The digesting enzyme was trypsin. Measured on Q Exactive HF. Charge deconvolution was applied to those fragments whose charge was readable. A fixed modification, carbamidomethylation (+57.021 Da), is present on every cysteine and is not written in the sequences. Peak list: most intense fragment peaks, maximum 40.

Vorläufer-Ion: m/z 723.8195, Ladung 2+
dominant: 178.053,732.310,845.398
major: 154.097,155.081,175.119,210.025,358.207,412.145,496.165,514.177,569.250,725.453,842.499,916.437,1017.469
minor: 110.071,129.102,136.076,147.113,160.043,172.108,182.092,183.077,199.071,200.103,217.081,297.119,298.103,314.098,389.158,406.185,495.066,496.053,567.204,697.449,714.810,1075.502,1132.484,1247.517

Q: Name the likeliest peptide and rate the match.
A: QADDTAIYYCAR
Certainty: secure, 99%

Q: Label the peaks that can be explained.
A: y5+ 732.310, y6+ 845.398, y7+ 916.437, y4+ 569.250, b5-NH3+ 514.177, y8+ 1017.469, b4-H2O+ 412.145, y1+ 175.119, y10+ 1247.517, a2+ 172.108, y3+ 406.185, b3-H2O+ 297.119, imm. Y 136.076, b3-NH3+ 298.103, p-H2O++ 714.810, y3-NH3+ 389.158, b2-NH3+ 183.077, int. DT 217.081, b2+ 200.103, int. DT-H2O 199.071, b2-H2O+ 182.092

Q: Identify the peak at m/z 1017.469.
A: The identity of the m/z 1017.469 peak is y8+: the last 8 residues (TAIYYCAR), charge 1+.

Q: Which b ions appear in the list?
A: b2.

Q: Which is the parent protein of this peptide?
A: Immunoglobulin heavy variable 2-2 (Ighv2-2, A0A075B5P8), residues 105 to 116 (other genes whose proteins hold it: 13).

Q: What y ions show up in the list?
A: y1, y3, y4, y5, y6, y7, y8 and y10.